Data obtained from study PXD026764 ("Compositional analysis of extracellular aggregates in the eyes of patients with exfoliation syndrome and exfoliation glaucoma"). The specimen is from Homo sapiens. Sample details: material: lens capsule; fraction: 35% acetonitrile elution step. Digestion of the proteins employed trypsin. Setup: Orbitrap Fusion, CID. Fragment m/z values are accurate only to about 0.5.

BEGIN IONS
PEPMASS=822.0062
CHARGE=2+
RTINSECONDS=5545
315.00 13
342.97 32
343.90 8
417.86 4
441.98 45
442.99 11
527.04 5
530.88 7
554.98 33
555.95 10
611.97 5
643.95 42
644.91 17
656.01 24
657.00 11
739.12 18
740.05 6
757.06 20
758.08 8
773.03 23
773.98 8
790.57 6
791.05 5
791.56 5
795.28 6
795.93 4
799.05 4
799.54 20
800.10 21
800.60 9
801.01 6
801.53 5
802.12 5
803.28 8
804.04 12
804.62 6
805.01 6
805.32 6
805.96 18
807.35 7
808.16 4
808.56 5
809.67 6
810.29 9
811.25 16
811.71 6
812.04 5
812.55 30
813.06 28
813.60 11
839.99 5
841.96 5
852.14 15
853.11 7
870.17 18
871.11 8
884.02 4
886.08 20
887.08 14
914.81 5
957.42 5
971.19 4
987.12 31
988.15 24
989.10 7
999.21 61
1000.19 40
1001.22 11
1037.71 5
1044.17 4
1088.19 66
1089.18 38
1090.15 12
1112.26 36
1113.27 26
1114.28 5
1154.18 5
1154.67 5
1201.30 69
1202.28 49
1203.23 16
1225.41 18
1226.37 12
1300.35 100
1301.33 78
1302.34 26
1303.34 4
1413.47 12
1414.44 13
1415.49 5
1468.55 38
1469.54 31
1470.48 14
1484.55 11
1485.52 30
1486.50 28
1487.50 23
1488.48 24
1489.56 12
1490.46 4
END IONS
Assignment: [TMT6plex]-IVLTTLEIIQDR
How sure: 0.90
Calculated mass: 1641.9868 Da | Intensity explained: 67% | Cleavages seen: 10 of 11 | Measured neutral mass: 1641.998 Da
Labelled peaks: 417.86 y3; 530.88 y4; 643.95 y5; 773.03 y6; 886.08 y7; 987.12 y8; 1088.19 y9; 1201.30 y10; 1300.35 y11; 342.97 b1; 441.98 b2; 554.98 b3; 656.01 b4; 757.06 b5; 870.17 b6; 999.21 b7; 1112.26 b8; 1225.41 b9; 1468.55 b11; 739.12 b5-H2O; 852.14 b6-H2O; 315.00 a1; 527.04 a3; 812.55 p-H2O(2+); 442.99 b2 isotope; 555.95 b3 isotope; 644.91 y5 isotope; 657.00 b4 isotope; 758.08 b5 isotope; 773.98 y6 isotope; 853.11 b6-H2O isotope; 871.11 b6 isotope; 887.08 y7 isotope; 988.15 y8 isotope; 1000.19 b7 isotope; 1089.18 y9 isotope; 1113.27 b8 isotope; 1202.28 y10 isotope; 1226.37 b9 isotope; 1301.33 y11 isotope; 1469.54 b11 isotope